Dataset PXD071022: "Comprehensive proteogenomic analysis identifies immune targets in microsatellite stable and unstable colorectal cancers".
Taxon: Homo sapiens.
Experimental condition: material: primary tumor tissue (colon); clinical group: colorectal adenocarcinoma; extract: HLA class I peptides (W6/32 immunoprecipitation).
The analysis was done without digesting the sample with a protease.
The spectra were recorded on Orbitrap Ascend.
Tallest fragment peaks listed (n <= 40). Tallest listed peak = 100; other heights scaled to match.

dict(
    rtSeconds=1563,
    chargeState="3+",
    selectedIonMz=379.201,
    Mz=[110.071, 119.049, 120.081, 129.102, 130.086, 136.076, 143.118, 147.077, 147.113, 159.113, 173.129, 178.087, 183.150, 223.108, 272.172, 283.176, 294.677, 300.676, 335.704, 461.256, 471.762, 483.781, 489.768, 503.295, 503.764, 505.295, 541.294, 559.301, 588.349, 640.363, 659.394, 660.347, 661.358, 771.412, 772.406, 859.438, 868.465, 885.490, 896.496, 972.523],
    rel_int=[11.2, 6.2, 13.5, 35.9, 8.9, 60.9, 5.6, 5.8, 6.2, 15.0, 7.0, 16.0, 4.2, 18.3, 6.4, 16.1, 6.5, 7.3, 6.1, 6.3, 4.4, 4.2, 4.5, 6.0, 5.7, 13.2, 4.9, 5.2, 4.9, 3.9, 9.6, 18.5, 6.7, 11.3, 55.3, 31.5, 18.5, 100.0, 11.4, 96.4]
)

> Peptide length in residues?
9 residues long.

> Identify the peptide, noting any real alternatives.
1) YSPERQRSL - 99%

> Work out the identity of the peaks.
136.076 → imm(Y)
223.108 → a2
503.295 → y4
659.394 → y5
771.412 → y6-17
868.465 → y7-17
885.490 → y7
972.523 → y8

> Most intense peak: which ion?
That peak, m/z 885.490, is y7: the last 7 residues (PERQRSL), charge 1+.

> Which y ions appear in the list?
y4, y5, y7 and y8.

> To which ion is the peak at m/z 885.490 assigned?
m/z 885.490 is labelled y7, which refers to the last 7 residues (PERQRSL), charge 1+.